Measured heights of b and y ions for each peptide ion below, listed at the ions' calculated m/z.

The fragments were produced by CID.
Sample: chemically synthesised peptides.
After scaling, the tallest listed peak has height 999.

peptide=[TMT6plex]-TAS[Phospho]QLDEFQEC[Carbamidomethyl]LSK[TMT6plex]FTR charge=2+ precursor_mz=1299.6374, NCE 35
MZ: 402.26 y: 40 ion: b2
MZ: 423.24 y: 20 ion: y3
MZ: 697.31 y: 40 ion: b4
MZ: 699.37 y: 20 ion: y9^2+
MZ: 772.91 y: 40 ion: y10^2+
MZ: 780.49 y: 50 ion: y4
MZ: 810.40 y: 60 ion: b5
MZ: 837.43 y: 150 ion: y11^2+
MZ: 867.52 y: 100 ion: y5
MZ: 894.94 y: 40 ion: y12^2+
MZ: 925.42 y: 200 ion: b6
MZ: 951.49 y: 50 ion: y13^2+
MZ: 980.61 y: 120 ion: y6
MZ: 1015.51 y: 130 ion: y14^2+
MZ: 1054.47 y: 90 ion: b7
MZ: 1088.52 y: 70 ion: b14^2+
MZ: 1099.01 y: 70 ion: y15^2+
MZ: 1134.53 y: 230 ion: y16^2+
MZ: 1140.64 y: 270 ion: y7
MZ: 1201.53 y: 999 ion: b8
MZ: 1212.58 y: 90 ion: b16^2+
MZ: 1269.68 y: 250 ion: y8
MZ: 1329.59 y: 30 ion: b9
MZ: 1397.74 y: 100 ion: y9
MZ: 1458.64 y: 40 ion: b10
MZ: 1544.81 y: 180 ion: y10
MZ: 1618.67 y: 20 ion: b11
MZ: 1673.85 y: 500 ion: y11
MZ: 1731.75 y: 10 ion: b12
MZ: 1788.88 y: 70 ion: y12
MZ: 1901.96 y: 60 ion: y13

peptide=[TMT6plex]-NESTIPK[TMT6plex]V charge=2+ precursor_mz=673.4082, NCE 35
MZ: 344.21 y: 100 ion: b1
MZ: 473.26 y: 290 ion: b2
MZ: 475.34 y: 40 ion: y2
MZ: 560.29 y: 110 ion: b3
MZ: 572.40 y: 999 ion: y3
MZ: 614.87 y: 220 ion: b7^2+
MZ: 661.34 y: 210 ion: b4
MZ: 685.48 y: 90 ion: y4
MZ: 774.42 y: 519 ion: b5
MZ: 786.53 y: 80 ion: y5
MZ: 873.56 y: 250 ion: y6
MZ: 1002.60 y: 80 ion: y7

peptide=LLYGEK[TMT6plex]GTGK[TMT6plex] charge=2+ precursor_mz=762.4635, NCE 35
MZ: 376.28 y: 50 ion: y1
MZ: 433.30 y: 100 ion: y2
MZ: 474.82 y: 300 ion: y5^2+
MZ: 534.34 y: 60 ion: y3
MZ: 539.34 y: 60 ion: y6^2+
MZ: 567.85 y: 500 ion: y7^2+
MZ: 591.37 y: 260 ion: y4
MZ: 649.38 y: 999 ion: y8^2+
MZ: 705.92 y: 200 ion: y9^2+
MZ: 933.56 y: 170 ion: b6
MZ: 948.62 y: 70 ion: y5
MZ: 990.58 y: 40 ion: b7
MZ: 1077.67 y: 20 ion: y6
MZ: 1091.63 y: 50 ion: b8
MZ: 1134.69 y: 80 ion: y7
MZ: 1148.65 y: 40 ion: b9
MZ: 1297.75 y: 40 ion: y8

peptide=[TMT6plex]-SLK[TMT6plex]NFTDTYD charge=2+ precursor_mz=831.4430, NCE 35
MZ: 430.29 y: 10 ion: b2
MZ: 524.83 y: 40 ion: b5^2+
MZ: 575.36 y: 50 ion: b6^2+
MZ: 632.87 y: 999 ion: b7^2+
MZ: 673.35 y: 10 ion: y9^2+
MZ: 683.39 y: 260 ion: b8^2+
MZ: 764.92 y: 300 ion: b9^2+
MZ: 787.54 y: 90 ion: b3
MZ: 901.59 y: 10 ion: b4
MZ: 1048.66 y: 20 ion: b5
MZ: 1149.70 y: 10 ion: b6
MZ: 1232.60 y: 10 ion: y8
MZ: 1345.68 y: 10 ion: y9

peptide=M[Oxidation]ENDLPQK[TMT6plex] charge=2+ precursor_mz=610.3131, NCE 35
MZ: 277.09 y: 191 ion: b2
MZ: 376.28 y: 426 ion: y1
MZ: 391.13 y: 176 ion: b3
MZ: 472.27 y: 88 ion: y6^2+
MZ: 504.33 y: 103 ion: y2
MZ: 506.16 y: 661 ion: b4
MZ: 619.24 y: 999 ion: b5

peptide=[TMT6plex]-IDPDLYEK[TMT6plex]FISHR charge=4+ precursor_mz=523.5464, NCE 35
MZ: 175.12 y: 30 ion: y1
MZ: 200.11 y: 10 ion: y3^2+
MZ: 256.65 y: 30 ion: y4^2+
MZ: 312.18 y: 30 ion: y2
MZ: 330.18 y: 70 ion: y5^2+
MZ: 339.54 y: 10 ion: y6^3+
MZ: 343.25 y: 20 ion: b1
MZ: 382.56 y: 100 ion: y7^3+
MZ: 399.21 y: 569 ion: y3
MZ: 436.91 y: 350 ion: y8^3+
MZ: 458.28 y: 310 ion: b2
MZ: 474.61 y: 400 ion: y9^3+
MZ: 508.81 y: 390 ion: y6^2+
MZ: 512.29 y: 260 ion: y4
MZ: 512.95 y: 70 ion: y10^3+
MZ: 545.30 y: 609 ion: y11^3+
MZ: 555.33 y: 30 ion: b3
MZ: 573.34 y: 559 ion: y7^2+
MZ: 583.64 y: 10 ion: y12^3+
MZ: 639.69 y: 50 ion: b12^3+
MZ: 654.87 y: 999 ion: y8^2+
MZ: 659.36 y: 290 ion: y5
MZ: 670.36 y: 609 ion: b4
MZ: 711.41 y: 170 ion: y9^2+
MZ: 716.91 y: 579 ion: b8^2+
MZ: 768.92 y: 30 ion: y10^2+
MZ: 783.45 y: 649 ion: b5
MZ: 790.44 y: 350 ion: b9^2+
MZ: 846.98 y: 30 ion: b10^2+
MZ: 890.50 y: 20 ion: b11^2+
MZ: 946.51 y: 40 ion: b6

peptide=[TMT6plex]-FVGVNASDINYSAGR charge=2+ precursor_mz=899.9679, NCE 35
MZ: 303.18 y: 10 ion: y3
MZ: 377.24 y: 320 ion: b1
MZ: 390.21 y: 40 ion: y4
MZ: 448.22 y: 70 ion: y8^2+
MZ: 476.31 y: 260 ion: b2
MZ: 533.33 y: 260 ion: b3
MZ: 553.27 y: 50 ion: y5
MZ: 632.40 y: 250 ion: b4
MZ: 633.81 y: 60 ion: y12^2+
MZ: 667.32 y: 110 ion: y6
MZ: 746.44 y: 220 ion: b5
MZ: 780.40 y: 999 ion: y7
MZ: 817.48 y: 170 ion: b6
MZ: 904.51 y: 20 ion: b7
MZ: 982.46 y: 170 ion: y9
MZ: 1019.54 y: 829 ion: b8
MZ: 1053.50 y: 170 ion: y10
MZ: 1132.62 y: 110 ion: b9
MZ: 1167.54 y: 380 ion: y11
MZ: 1246.66 y: 100 ion: b10
MZ: 1266.61 y: 90 ion: y12
MZ: 1323.63 y: 529 ion: y13
MZ: 1409.73 y: 70 ion: b11
MZ: 1422.70 y: 380 ion: y14
MZ: 1496.76 y: 20 ion: b12
MZ: 1567.80 y: 20 ion: b13
MZ: 1624.82 y: 60 ion: b14

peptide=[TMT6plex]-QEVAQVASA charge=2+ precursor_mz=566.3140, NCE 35
MZ: 177.09 y: 187 ion: y2
MZ: 248.12 y: 312 ion: y3
MZ: 347.19 y: 187 ion: y4
MZ: 475.25 y: 125 ion: y5
MZ: 487.27 y: 62 ion: b2
MZ: 546.29 y: 250 ion: y6
MZ: 586.34 y: 250 ion: b3
MZ: 645.36 y: 125 ion: y7
MZ: 657.38 y: 250 ion: b4
MZ: 785.44 y: 749 ion: b5
MZ: 884.50 y: 999 ion: b6
MZ: 955.54 y: 687 ion: b7

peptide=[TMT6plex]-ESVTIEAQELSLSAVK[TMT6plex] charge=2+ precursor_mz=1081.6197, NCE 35
MZ: 359.21 y: 150 ion: b1
MZ: 376.28 y: 420 ion: y1
MZ: 446.24 y: 240 ion: b2
MZ: 475.34 y: 260 ion: y2
MZ: 545.31 y: 390 ion: b3
MZ: 546.38 y: 310 ion: y3
MZ: 602.36 y: 120 ion: y9^2+
MZ: 633.41 y: 569 ion: y4
MZ: 646.36 y: 559 ion: b4
MZ: 746.50 y: 270 ion: y5
MZ: 758.94 y: 30 ion: y12^2+
MZ: 759.45 y: 539 ion: b5
MZ: 833.53 y: 629 ion: y6
MZ: 888.49 y: 999 ion: b6
MZ: 946.61 y: 539 ion: y7
MZ: 959.52 y: 490 ion: b7
MZ: 1087.58 y: 150 ion: b8
MZ: 1203.71 y: 360 ion: y9
MZ: 1216.63 y: 559 ion: b9
MZ: 1274.75 y: 679 ion: y10
MZ: 1329.71 y: 470 ion: b10
MZ: 1403.79 y: 689 ion: y11
MZ: 1416.74 y: 210 ion: b11
MZ: 1516.88 y: 220 ion: y12
MZ: 1529.83 y: 70 ion: b12
MZ: 1616.86 y: 140 ion: b13
MZ: 1617.93 y: 390 ion: y13
MZ: 1687.90 y: 50 ion: b14
MZ: 1716.99 y: 70 ion: y14
MZ: 1786.96 y: 210 ion: b15
MZ: 1804.03 y: 140 ion: y15

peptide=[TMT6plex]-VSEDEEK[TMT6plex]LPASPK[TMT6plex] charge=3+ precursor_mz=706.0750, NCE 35
MZ: 329.24 y: 60 ion: b1
MZ: 376.28 y: 90 ion: y1
MZ: 416.27 y: 20 ion: b2
MZ: 473.33 y: 370 ion: y2
MZ: 545.31 y: 50 ion: b3
MZ: 560.36 y: 140 ion: y3
MZ: 599.90 y: 270 ion: y7^2+
MZ: 631.40 y: 50 ion: y4
MZ: 638.35 y: 759 ion: b7^2+
MZ: 660.34 y: 350 ion: b4
MZ: 664.42 y: 160 ion: y8^2+
MZ: 694.89 y: 799 ion: b8^2+
MZ: 728.45 y: 999 ion: y5
MZ: 743.41 y: 60 ion: b9^2+
MZ: 778.93 y: 200 ion: b10^2+
MZ: 786.46 y: 100 ion: y10^2+
MZ: 789.38 y: 90 ion: b5
MZ: 822.45 y: 170 ion: b11^2+
MZ: 841.53 y: 110 ion: y6
MZ: 850.98 y: 30 ion: y11^2+
MZ: 870.97 y: 20 ion: b12^2+
MZ: 894.49 y: 340 ion: y12^2+
MZ: 918.43 y: 120 ion: b6
MZ: 1275.68 y: 10 ion: b7
MZ: 1388.77 y: 40 ion: b8

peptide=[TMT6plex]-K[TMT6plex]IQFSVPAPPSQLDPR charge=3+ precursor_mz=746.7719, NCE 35
MZ: 272.17 y: 280 ion: y2
MZ: 414.79 y: 40 ion: b3^2+
MZ: 455.24 y: 10 ion: y8^2+
MZ: 488.32 y: 40 ion: b4^2+
MZ: 531.84 y: 270 ion: b5^2+
MZ: 581.37 y: 420 ion: b6^2+
MZ: 587.43 y: 10 ion: b1
MZ: 629.90 y: 20 ion: b7^2+
MZ: 665.42 y: 150 ion: b8^2+
MZ: 713.94 y: 20 ion: b9^2+
MZ: 715.37 y: 30 ion: y6
MZ: 805.99 y: 110 ion: b11^2+
MZ: 828.57 y: 20 ion: b3
MZ: 870.02 y: 20 ion: b12^2+
MZ: 909.48 y: 60 ion: y8
MZ: 926.56 y: 10 ion: b13^2+
MZ: 975.64 y: 30 ion: b4
MZ: 980.52 y: 10 ion: y9
MZ: 984.07 y: 999 ion: b14^2+
MZ: 1062.67 y: 30 ion: b5
MZ: 1077.57 y: 220 ion: y10
MZ: 1161.74 y: 170 ion: b6
MZ: 1329.83 y: 120 ion: b8